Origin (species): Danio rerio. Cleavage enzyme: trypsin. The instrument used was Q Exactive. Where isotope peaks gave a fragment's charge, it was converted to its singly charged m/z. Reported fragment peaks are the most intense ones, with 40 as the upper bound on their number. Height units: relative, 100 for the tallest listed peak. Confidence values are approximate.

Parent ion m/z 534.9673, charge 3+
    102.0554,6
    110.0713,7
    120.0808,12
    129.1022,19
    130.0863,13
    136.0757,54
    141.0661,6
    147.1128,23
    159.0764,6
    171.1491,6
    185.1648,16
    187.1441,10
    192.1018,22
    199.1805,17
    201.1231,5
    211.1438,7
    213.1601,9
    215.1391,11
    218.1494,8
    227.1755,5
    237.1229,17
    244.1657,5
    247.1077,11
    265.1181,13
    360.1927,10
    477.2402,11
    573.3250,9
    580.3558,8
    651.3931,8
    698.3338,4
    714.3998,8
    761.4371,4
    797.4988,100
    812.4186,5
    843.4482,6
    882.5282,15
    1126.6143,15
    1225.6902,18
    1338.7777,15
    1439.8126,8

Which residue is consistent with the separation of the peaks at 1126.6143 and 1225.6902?
Subtraction gives 99.0759, which matches the residue mass of valine (V) (99.0684).

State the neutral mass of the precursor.
The value is 1601.880 Da, the product of (m/z − 1.00728) and 3.

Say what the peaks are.
y1-18	129.1022
y1-17	130.0863
immonium Y	136.0757
y1	147.1128
int(IV-28)	185.1648
int(TI-28)	187.1441
y2-17	201.1231
int(IV)	213.1601
int(TI)	215.1391
y2	218.1494
a2	237.1229
b2-18	247.1077
b2	265.1181
b3-18	360.1927
int(PRNVL)	580.3558
int(PRNVLA)	651.3931
y7	797.4988
y10	1126.6143
y11	1225.6902
y12	1338.7777
y13	1439.8126

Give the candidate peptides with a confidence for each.
* YTIVVDDPRNVLAK, confident, 99%

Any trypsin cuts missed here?
1 found, after R9.

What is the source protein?
Nebulin isoform X1 (neb, A0AC58GGB3), residues 5144 to 5157.